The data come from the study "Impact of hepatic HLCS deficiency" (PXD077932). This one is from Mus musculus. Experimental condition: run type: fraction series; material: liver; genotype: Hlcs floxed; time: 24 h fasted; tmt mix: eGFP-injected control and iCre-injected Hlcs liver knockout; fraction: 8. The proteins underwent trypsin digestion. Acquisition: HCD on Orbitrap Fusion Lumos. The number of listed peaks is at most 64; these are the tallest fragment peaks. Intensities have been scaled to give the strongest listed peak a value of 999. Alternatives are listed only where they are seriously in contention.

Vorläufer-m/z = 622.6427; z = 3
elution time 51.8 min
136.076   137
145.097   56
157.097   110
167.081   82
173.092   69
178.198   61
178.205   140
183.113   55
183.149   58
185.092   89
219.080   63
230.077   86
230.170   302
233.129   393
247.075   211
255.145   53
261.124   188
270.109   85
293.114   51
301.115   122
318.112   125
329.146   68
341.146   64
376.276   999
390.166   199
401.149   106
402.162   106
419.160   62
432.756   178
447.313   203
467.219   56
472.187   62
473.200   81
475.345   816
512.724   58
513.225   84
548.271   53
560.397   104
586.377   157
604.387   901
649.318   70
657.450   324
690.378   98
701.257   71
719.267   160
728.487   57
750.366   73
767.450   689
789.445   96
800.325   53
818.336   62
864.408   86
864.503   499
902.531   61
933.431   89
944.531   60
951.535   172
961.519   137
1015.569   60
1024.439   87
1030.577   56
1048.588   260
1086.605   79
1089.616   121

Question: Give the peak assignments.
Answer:
- 376.28: y1 +K[+229.1629]
- 475.35: y2 +V
- 604.39: y3 +E
- 767.45: y4 +Y
- 864.50: y5 +P
- 432.76: y5 2+
- 951.54: y6 +S
- 1048.59: y7 +P
- 247.08: b2 +MD
- 318.11: b3 +A
- 419.16: b4 +T
- 719.27: b7 +AND
- 818.34: b8 +V
- 586.38: y3-H2O
- 1030.58: y7-H2O
- 401.15: b4-H2O
- 472.19: b5-H2O
- 701.26: b7-H2O
- 800.33: b8-H2O
- 219.08: a2
- 145.10: int(AT-CO)
- 157.10: int(PS-CO)
- 167.08: int(PS-H2O)
- 173.09: int(AT)
- 185.09: int(PS)
- 230.08: int(ND)
- 233.13: int(PY-CO)
- 261.12: int(PY)
- 293.11: int(YE)
- 301.12: int(AND)
- 329.15: int(NDV)
- 390.17: int(PYE)
- 402.16: int(TAND)
- 136.08: immonium Y
- 230.17: cleaved tag

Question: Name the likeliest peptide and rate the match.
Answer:
1. MDATANDVPSPYEVK[+229.1629] [99%]

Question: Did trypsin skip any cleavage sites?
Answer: No.

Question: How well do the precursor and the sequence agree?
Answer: That is an error of -0.9 ppm, since the calculated m/z is 622.6433.

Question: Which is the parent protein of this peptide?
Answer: Protein disulfide-isomerase A3 (Pdia3, P27773), residues 434 to 448.

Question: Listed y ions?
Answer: y1, y2, y3, y4, y5, y6 and y7.